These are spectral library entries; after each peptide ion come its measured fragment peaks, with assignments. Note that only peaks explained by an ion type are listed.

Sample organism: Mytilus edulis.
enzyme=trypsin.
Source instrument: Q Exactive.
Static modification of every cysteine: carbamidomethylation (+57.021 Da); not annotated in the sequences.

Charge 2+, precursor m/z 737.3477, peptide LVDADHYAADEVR
(823.392 100) [y7] (660.330 78) [y6]
(110.071 65) [immonium H] (960.454 59) [y8]
(175.118 53) [y1] (274.186 52) [y2]
(185.164 44) [a2] (1261.533 39) [y11]
(631.267 30) [y11^2] (403.227 25) [y3]
(328.184 23) [b3] (651.303 22) [b6]
(480.727 21) [y8^2] (1075.469 21) [y9]
(136.075 19) [immonium Y] (589.289 18) [y5]
(213.158 18) [b2] (680.806 10) [y12^2]
(573.757 10) [y10^2] (623.311 9) [a6]
(102.055 8) [immonium E] (885.395 8) [b8]
(518.248 8) [y4] (1200.500 7) [b11]
(814.372 6) [b7]
Conf.: near certain, 99%